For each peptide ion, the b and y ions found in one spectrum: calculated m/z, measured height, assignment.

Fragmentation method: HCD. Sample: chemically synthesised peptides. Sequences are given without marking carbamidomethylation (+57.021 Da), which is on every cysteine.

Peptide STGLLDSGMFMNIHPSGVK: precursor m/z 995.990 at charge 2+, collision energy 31
147.113 / 7 = y1
189.087 / 8 = b2
246.108 / 34 = b3
246.181 / 2 = y2
303.203 / 6 = y3
359.193 / 38 = b4
390.235 / 15 = y4
472.277 / 8 = b5
487.287 / 100 = y5
587.304 / 5 = b6
624.346 / 35 = y6
659.326 / 1 = y12^2
674.336 / 3 = b7
702.842 / 2 = y13^2
731.357 / 3 = b8
737.430 / 9 = y7
760.355 / 2 = y14^2
816.897 / 5 = y15^2
851.473 / 18 = y8
862.398 / 3 = b9
873.439 / 1 = y16^2
901.950 / 4 = y17^2
952.474 / 2 = y18^2
982.514 / 23 = y9
1009.466 / 4 = b10
1129.582 / 28 = y10
1260.623 / 10 = y11
1317.644 / 25 = y12
1404.676 / 25 = y13
1504.692 / 7 = b14
1519.703 / 35 = y14
1632.787 / 15 = y15
1802.893 / 1 = y17
1844.867 / 1 = b18

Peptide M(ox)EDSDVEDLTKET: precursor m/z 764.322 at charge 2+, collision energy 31
120.066 / 40 = y1
277.085 / 100 = b2
377.203 / 84 = y3
392.112 / 57 = b3
478.251 / 68 = y4
479.144 / 21 = b4
591.335 / 26 = y5
594.171 / 47 = b5
693.240 / 25 = b6
706.362 / 38 = y6
835.404 / 54 = y7
934.473 / 28 = y8
937.309 / 33 = b8
1049.500 / 26 = y9
1136.532 / 40 = y10
1251.559 / 67 = y11

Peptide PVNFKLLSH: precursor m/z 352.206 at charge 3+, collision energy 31
156.077 / 100 = y1
197.128 / 30 = b2
235.142 / 1 = y4^2
243.109 / 80 = y2
293.671 / 1 = b5^2
299.190 / 3 = y5^2
311.171 / 68 = b3
350.213 / 3 = b6^2
356.193 / 35 = y3
372.724 / 7 = y6^2
429.745 / 15 = y7^2
458.240 / 9 = b4
469.277 / 30 = y4
479.279 / 9 = y8^2
586.335 / 2 = b5
597.372 / 12 = y5
744.440 / 7 = y6
858.483 / 3 = y7

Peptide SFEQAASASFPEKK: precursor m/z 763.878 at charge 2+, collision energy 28
147.113 / 12 = y1
235.108 / 44 = b2
275.208 / 22 = y2
364.150 / 29 = b3
404.250 / 4 = y3
492.209 / 17 = b4
501.303 / 81 = y4
563.246 / 32 = b5
582.306 / 19 = y11^2
634.283 / 17 = b6
646.828 / 43 = y12^2
648.372 / 16 = y5
720.362 / 11 = y13^2
721.315 / 7 = b7
735.404 / 32 = y6
792.352 / 5 = b8
806.441 / 34 = y7
879.384 / 3 = b9
893.473 / 86 = y8
964.510 / 100 = y9
1026.453 / 4 = b10
1035.547 / 76 = y10
1163.605 / 31 = y11
1292.648 / 16 = y12